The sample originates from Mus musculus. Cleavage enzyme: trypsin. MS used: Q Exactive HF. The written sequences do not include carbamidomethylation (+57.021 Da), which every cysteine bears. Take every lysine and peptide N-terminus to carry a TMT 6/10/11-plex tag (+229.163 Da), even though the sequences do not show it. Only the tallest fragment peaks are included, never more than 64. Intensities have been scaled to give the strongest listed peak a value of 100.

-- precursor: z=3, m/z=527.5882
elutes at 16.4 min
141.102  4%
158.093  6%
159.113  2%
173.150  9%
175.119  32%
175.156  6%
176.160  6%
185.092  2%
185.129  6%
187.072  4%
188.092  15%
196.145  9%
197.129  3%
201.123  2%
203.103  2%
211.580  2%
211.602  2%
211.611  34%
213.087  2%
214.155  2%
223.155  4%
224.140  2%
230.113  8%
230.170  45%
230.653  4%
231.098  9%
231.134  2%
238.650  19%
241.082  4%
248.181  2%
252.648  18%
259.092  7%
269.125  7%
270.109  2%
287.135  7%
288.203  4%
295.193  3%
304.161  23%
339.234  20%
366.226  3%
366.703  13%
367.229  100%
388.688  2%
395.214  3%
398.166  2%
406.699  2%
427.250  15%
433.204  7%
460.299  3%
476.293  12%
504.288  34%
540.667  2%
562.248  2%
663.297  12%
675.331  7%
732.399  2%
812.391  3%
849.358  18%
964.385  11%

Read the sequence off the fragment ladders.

The uncharged mass of the precursor at m/z 527.5882 (3+) is 1579.743 Da.

y ions in order from the C-terminus, measured from water plus a proton (19.018):
y1 175.119: +156.101 = R
y2 304.161: +129.042 = E
y3 433.204: +129.043 = E
y4 562.248: +129.044 = E
y5 663.297: +101.049 = T
y? 849.358: +186.061 = a gap that fits W, or A + D, or E + G (order open)
y? 964.385: +115.027 = D
Going from the last y ion to the whole peptide (MH+): 616.37 = residues left unassigned

b-ion series, N-terminus onward, starting at 1.007 (a proton):
b1 367.229: +366.222 = H with the terminal +229.16
b2 504.288: +137.059 = H
b4 732.399: +228.111 = a gap that fits D + L/I, or E + V, or M + P (order open)

Given the precursor mass, the b ion at 504.288 and the y ion at 964.385 break bonds that are 113.08 apart: L/I

Putting the steps together: HHLD<186.061>TEEER. This is not a full sequence. L stands for leucine or isoleucine, which have the same mass.

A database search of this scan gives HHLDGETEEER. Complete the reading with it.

GE accounts for the 186.061 gap (calc. 186.064).
Whole peptide: calculated 1579.743 Da, measured 1579.743.

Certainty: 0.99
Explained peaks:
y1: 175.119
y2: 304.161
y3: 433.204
y4: 562.248
y5: 663.297
y7: 849.358
y8: 964.385
b1: 367.229
b2: 504.288
b2^2: 252.648
b4: 732.399
b4^2: 366.703
b5^2: 395.214
y1-17: 158.093
y2-17: 287.135
a1: 339.234
a2: 476.293
int. GE: 187.072
int. ET-28: 203.103
int. ET-18: 213.087
int. ET: 231.098
int. EE-18: 241.082
int. EE: 259.092
whole tag: 230.170